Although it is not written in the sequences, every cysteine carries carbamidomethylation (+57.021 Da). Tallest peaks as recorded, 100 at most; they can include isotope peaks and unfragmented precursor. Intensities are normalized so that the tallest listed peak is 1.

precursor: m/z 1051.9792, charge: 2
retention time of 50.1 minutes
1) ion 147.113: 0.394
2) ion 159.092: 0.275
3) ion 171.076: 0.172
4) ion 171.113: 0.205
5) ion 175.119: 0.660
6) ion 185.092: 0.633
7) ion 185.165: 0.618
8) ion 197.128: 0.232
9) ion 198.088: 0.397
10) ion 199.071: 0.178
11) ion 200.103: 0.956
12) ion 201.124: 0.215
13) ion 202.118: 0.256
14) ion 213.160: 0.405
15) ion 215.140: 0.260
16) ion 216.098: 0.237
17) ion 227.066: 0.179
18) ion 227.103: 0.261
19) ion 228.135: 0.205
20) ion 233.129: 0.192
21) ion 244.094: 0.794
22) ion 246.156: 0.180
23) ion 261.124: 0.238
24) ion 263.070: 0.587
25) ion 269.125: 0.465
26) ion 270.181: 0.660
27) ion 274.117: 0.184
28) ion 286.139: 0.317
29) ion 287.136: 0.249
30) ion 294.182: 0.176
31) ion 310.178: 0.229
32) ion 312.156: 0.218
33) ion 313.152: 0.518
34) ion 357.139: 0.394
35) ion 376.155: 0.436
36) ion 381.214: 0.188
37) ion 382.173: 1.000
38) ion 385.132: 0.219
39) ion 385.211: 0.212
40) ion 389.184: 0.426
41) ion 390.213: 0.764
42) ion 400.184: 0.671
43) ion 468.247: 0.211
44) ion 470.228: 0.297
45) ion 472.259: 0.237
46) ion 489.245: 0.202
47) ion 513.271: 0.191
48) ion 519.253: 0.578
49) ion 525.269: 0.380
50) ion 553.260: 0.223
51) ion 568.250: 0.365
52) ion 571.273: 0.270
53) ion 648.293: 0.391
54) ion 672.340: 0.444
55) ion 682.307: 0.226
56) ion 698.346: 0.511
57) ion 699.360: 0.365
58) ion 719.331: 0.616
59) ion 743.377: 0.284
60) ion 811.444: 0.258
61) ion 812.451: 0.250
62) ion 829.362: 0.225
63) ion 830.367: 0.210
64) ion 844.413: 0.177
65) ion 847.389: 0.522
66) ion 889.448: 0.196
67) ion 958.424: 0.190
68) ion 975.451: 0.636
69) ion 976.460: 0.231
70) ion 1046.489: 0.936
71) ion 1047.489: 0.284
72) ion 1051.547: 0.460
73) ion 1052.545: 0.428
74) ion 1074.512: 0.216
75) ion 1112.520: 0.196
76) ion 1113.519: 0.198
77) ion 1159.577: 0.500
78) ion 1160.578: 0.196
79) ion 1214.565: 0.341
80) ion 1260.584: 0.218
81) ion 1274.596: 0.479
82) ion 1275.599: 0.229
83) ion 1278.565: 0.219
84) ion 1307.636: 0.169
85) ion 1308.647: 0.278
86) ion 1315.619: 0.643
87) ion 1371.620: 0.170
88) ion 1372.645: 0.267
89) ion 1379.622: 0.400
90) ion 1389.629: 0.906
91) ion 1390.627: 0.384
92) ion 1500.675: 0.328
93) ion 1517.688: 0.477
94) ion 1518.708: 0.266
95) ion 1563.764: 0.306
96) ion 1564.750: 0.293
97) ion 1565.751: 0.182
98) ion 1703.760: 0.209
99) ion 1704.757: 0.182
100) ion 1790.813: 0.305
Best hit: (+42.01)-AAQSWQDDLAQQAEEGSAR (prob. 99%)
Modifications: acetylation on the N-terminus | Chemical formula: C86H131N27O35 | Monoisotopic mass: 2101.9301 Da | Share of listed intensity explained: 45% | Bond coverage: 16 of 18 | From protein: Metadherin (MTDH, A0ABI7ZI33) | Taxon: Felis catus | Residues whose order the peaks leave open: A1-A2, G16-S17
Assigned peaks: [(159.092, "imm W"), (175.119, "y1"), (185.092, "b2"), (198.088, "GSA-H2O internal"), (216.098, "GSA internal"), (246.156, "y2"), (269.125, "AQS-H2O internal"), (287.136, "AQS internal"), (313.152, "b3"), (382.173, "b4-H2O"), (390.213, "y4"), (400.184, "b4"), (519.253, "y5"), (568.250, "b5-H2O"), (571.273, "y11-H2O++"), (648.293, "y6"), (719.331, "y7"), (829.362, "b7"), (830.367, "b7 isotope"), (847.389, "y8"), (958.424, "y9-NH3"), (975.451, "y9"), (976.460, "y9 isotope"), (1046.489, "y10"), (1047.489, "y10 isotope"), (1159.577, "y11"), (1160.578, "y11 isotope"), (1274.596, "y12"), (1275.599, "y12 isotope"), (1371.620, "y13-H2O"), (1389.629, "y13"), (1390.627, "y13 isotope"), (1500.675, "y14-NH3"), (1517.688, "y14"), (1703.760, "y15"), (1704.757, "y15 isotope"), (1790.813, "y16")]
Another precursor seems to contribute: IVGLDQVTGM(+15.99)TETAFGSAYK/2 at m/z 1052.51, with y1 147.113, b2 213.160, b3 270.181, y2 310.178, y3 381.214, y4 468.247, y5 525.269, y6 672.340, y7 743.377, y10 1074.512, y12 1278.565, y13 1379.622

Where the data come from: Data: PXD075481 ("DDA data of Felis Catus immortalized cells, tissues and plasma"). Sample from Felis catus. The sample: material: brain tissue; health: healthy. Proteins were cut into peptides with trypsin. These are HCD spectra acquired on Q Exactive HF.